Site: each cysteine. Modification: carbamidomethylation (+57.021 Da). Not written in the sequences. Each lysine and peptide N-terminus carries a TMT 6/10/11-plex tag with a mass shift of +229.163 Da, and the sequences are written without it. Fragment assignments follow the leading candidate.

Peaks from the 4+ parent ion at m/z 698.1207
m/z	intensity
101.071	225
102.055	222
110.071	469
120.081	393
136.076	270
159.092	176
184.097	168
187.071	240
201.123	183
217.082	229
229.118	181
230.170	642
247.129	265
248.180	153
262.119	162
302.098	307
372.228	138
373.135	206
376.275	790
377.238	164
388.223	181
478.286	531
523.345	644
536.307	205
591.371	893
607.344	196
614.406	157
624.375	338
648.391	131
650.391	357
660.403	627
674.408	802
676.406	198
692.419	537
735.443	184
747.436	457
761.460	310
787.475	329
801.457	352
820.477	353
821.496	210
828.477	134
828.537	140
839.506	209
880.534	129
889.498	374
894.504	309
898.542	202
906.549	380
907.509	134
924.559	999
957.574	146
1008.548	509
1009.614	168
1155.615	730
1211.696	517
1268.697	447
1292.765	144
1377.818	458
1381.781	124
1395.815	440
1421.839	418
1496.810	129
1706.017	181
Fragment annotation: 376.275 (y1), 523.345 (y2), 660.403 (y3), 747.436 (y4), 894.504 (y5), 1008.548 (y6), 1155.615 (y7), 1268.697 (y8), 1381.781 (y9), 1496.810 (y10), 377.238 (b1), 478.286 (b2), 591.371 (b3), 692.419 (b4), 820.477 (b5), 907.509 (b6), 674.408 (b4-H2O), 889.498 (b6-H2O), 187.071 (internal-AD), 201.123 (internal-DI-CO), 217.082 (internal-SE), 229.118 (internal-DI), 262.119 (internal-FN), 302.098 (internal-DAD), 373.135 (internal-ADAD), 101.071 (immonium Q), 102.055 (immonium E), 110.071 (immonium H), 120.081 (immonium F), 230.170 (whole tag)
Top hit: FTLTQSEADADILFNFSHFK
Estimated probability: 99%
Calculated monoisotopic mass: 2788.4478 Da; Precursor error: +2.1 ppm; Species: Homo sapiens; Residues whose order the peaks leave open: E7-A10

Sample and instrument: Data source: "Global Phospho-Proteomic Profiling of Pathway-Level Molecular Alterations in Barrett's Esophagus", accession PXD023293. Sample: Homo sapiens. Sample conditions: material: esophageal biopsy; multiplexed: Barrett's esophagus, paired adjacent normal and non-Barrett's control biopsies. The sample was digested using trypsin. The mass spectrometer used for acquisition was Q Exactive HF-X. Fragment peaks have been charge-reduced to 1+ wherever their charge could be determined.